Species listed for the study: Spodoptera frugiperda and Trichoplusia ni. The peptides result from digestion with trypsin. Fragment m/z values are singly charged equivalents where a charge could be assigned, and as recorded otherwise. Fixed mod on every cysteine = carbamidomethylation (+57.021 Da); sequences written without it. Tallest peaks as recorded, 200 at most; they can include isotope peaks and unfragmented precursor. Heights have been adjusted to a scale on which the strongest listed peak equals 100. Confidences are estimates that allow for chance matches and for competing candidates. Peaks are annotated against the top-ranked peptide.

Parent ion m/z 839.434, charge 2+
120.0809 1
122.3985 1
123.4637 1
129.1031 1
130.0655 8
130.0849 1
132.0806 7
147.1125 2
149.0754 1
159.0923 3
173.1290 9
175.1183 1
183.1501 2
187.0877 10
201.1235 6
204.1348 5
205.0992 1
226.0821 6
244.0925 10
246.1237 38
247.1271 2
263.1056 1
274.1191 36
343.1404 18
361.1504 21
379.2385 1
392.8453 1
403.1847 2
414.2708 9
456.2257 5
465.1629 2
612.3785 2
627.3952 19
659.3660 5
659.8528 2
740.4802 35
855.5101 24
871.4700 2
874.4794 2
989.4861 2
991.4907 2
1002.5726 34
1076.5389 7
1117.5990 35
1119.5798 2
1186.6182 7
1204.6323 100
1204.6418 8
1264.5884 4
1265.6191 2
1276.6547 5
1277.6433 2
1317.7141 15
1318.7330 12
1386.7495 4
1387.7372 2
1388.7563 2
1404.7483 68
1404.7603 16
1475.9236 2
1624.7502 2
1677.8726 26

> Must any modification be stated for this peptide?
The answer is no.

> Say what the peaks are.
147.1125 -> y1 +K | 204.1348 -> y2 +G | 414.2708 -> y4 +PL | 627.3952 -> y6 +GR | 740.4802 -> y7 +L | 855.5101 -> y8 +D | 1002.5726 -> y9 +F | 1117.5990 -> y10 +D | 1204.6323 -> y11 +S | 1317.7141 -> y12 +L | 659.3660 -> y12^2 | 1404.7483 -> y13 +S | 274.1191 -> b2 +SW | 361.1504 -> b3 +S | 1264.5884 -> b11 | 129.1031 -> y1-H2O | 130.0849 -> y1-NH3 | 1186.6182 -> y11-H2O | 1386.7495 -> y13-H2O | 343.1404 -> b3-H2O | 456.2257 -> b4-H2O | 246.1237 -> a2 | 173.1290 -> int. SL-CO | 201.1235 -> int. SL | 403.1847 -> int. SLSD | 465.1629 -> int. SDFD | 120.0809 -> imm. F | 159.0923 -> imm. W | 247.1271 -> a2+i

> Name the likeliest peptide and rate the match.
SWSLSDFDLGRPLGK
Match probability: 99%
Alternative assignments: none in contention

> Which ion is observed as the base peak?
It is y11 at m/z 1204.6323: the last 11 residues (SDFDLGRPLGK), charge 1+.

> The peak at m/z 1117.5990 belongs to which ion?
The ion y10 accounts for m/z 1117.5990: the last 10 residues (DFDLGRPLGK), charge 1+.

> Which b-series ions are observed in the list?
b2, b3 and b11.